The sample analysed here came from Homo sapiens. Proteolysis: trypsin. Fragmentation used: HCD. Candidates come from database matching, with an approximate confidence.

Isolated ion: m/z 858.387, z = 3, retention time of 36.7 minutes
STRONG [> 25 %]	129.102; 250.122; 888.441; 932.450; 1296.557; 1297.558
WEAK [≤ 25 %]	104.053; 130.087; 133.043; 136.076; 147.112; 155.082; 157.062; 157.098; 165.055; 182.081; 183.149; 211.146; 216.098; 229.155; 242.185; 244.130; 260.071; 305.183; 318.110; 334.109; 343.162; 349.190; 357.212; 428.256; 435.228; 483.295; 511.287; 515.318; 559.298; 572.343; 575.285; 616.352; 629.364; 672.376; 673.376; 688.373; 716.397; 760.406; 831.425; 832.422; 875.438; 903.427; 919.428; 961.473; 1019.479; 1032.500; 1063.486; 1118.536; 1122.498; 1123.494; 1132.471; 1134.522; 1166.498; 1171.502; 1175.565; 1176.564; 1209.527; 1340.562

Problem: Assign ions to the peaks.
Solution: 147.112 y1, 250.122 y2, 349.190 y3, 616.352 y6, 673.376 y7, 760.406 y8, 875.438 y9, 932.450 y10, 1063.486 y11, 1166.498 y12, 1340.562 y14, 242.185 b2, 357.212 b3, 428.256 b4, 575.285 b5, 688.373 b6, 919.428 b9, 1134.522 b12, 129.102 y1-H2O, 130.087 y1-NH3, 511.287 b5-CH4SO, 216.098 internal GAS, 244.130 internal SGV, 104.053 M immonium

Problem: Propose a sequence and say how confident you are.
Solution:
1. IKDAM[Oxidation]ICAGASGVSSCMGDSGGPLVCK | very high

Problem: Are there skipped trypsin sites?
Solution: No cut occurred after K2, so the count is 1.